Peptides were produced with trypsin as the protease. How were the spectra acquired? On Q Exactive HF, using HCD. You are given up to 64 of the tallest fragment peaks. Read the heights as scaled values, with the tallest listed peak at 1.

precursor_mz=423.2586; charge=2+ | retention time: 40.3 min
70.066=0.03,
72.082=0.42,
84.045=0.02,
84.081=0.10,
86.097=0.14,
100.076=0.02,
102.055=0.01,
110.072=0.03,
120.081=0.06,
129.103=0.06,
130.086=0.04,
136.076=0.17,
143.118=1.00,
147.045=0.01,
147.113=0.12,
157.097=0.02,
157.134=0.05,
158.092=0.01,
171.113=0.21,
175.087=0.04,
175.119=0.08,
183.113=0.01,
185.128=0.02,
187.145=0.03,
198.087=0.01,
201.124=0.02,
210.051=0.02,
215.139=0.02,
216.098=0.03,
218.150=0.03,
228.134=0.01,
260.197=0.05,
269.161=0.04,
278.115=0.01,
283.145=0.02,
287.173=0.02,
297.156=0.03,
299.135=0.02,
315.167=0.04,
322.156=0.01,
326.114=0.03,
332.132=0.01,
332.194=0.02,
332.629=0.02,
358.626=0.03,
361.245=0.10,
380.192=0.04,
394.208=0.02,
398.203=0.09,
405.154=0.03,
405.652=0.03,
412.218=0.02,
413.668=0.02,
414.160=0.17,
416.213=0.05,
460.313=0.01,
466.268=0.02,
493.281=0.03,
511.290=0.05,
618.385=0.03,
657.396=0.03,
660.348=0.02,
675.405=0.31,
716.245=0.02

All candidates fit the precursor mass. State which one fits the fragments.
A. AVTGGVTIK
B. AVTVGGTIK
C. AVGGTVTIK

Option C. Looking at matched b and y ions, we get 6 for A, 5 for B and 8 for C.

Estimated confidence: almost certain
Ion assignments: y1 (147.11); y2 (260.20); y3 (361.25); y4 (460.31); y6 (618.39); y7 (675.41); b2 (171.11); b3 (228.13); y1-H2O (129.10); y1-NH3 (130.09); y7-H2O (657.40); a2 (143.12); int(VG) (157.10); int(TV-H2O) (183.11); int(TI-CO) (187.15); int(GGT-H2O) (198.09); int(TV) (201.12); int(TI) (215.14); int(GGT) (216.10); int(VGGT) (315.17); immonium V (72.08); immonium K-NH3 (84.08); immonium L/I (86.10)